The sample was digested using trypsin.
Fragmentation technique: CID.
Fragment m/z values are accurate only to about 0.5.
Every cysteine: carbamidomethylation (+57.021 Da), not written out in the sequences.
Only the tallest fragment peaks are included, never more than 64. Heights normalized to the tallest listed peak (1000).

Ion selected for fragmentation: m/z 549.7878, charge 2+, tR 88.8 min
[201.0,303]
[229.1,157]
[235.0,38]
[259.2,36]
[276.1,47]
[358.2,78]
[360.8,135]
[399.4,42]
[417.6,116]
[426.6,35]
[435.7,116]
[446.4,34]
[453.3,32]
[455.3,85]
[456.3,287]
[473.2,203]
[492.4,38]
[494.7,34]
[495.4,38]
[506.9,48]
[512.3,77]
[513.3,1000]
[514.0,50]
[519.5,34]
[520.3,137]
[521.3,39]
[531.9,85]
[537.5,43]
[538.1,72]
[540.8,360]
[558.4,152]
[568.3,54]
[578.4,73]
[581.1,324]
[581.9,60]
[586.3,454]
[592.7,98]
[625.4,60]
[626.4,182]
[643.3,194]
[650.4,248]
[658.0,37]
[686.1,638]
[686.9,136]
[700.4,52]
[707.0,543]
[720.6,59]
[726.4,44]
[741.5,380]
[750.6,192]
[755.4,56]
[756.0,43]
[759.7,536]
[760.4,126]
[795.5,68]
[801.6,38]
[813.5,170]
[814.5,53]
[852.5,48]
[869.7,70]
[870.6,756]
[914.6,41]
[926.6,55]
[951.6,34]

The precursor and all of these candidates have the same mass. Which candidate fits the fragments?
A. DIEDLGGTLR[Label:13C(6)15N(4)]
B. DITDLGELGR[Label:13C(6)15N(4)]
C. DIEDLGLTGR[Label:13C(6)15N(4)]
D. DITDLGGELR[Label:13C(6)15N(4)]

The answer is A, DIEDLGGTLR[Label:13C(6)15N(4)].

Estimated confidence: 99%
Fragment ions: 201.0 a2, 229.1 b2, 358.2 b3, 399.4 y3, 435.7 y8^2, 455.3 b4-18, 456.3 y4, 473.2 b4, 492.4 y9^2, 495.4 y5-18, 513.3 y5, 540.8 prec-18^2, 568.3 b5-18, 586.3 b5, 625.4 b6-18, 626.4 y6, 643.3 b6, 700.4 b7, 741.5 y7, 852.5 y8-18, 870.6 y8, 914.6 b9